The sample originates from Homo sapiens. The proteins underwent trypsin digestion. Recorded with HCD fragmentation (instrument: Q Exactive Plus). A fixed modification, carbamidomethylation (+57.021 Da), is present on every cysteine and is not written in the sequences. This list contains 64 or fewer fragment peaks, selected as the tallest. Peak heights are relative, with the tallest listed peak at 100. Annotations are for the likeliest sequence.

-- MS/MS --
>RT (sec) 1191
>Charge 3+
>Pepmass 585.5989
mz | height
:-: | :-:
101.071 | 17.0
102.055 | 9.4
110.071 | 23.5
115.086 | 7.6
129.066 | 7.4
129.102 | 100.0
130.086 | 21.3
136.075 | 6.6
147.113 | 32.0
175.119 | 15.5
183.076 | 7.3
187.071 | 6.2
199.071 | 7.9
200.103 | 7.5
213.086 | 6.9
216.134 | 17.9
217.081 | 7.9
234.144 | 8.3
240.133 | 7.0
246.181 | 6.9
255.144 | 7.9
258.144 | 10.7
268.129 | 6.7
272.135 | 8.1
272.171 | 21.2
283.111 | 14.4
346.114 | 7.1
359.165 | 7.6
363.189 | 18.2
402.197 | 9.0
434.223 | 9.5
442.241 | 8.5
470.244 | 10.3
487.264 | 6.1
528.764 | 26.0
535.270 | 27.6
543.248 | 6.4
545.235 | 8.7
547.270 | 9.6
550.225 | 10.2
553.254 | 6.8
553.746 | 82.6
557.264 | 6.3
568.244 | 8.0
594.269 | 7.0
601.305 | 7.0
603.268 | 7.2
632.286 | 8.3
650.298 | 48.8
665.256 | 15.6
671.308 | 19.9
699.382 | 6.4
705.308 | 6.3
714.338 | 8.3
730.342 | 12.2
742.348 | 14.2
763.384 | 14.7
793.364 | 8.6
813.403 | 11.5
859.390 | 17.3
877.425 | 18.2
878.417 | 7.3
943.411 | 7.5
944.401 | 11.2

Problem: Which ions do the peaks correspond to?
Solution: {"y1": 147.113, "y3": 363.189, "y4": 434.223, "y5": 535.270, "y6": 650.298, "y7": 763.384, "y8": 877.425, "b2": 216.134, "b4": 402.197, "b6": 603.268, "b10 2+": 553.254, "y1-H2O": 129.102, "y1-NH3": 130.086, "y2-H2O": 258.144, "y6-H2O": 632.286, "y10-NH3 2+": 568.244, "b3-H2O": 255.144, "Imm-Q": 101.071, "Imm-E": 102.055}

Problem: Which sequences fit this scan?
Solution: SKGESNQM(+15.99)NLDTASEK
Estimated confidence: 0.99
Other possibilities: none found

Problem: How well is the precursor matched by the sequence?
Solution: The calculated value is m/z 585.6002, and the resulting error is -2.3 ppm.

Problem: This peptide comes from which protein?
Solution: E3 ubiquitin-protein ligase RING2 (RNF2, Q99496), residues 274 to 289.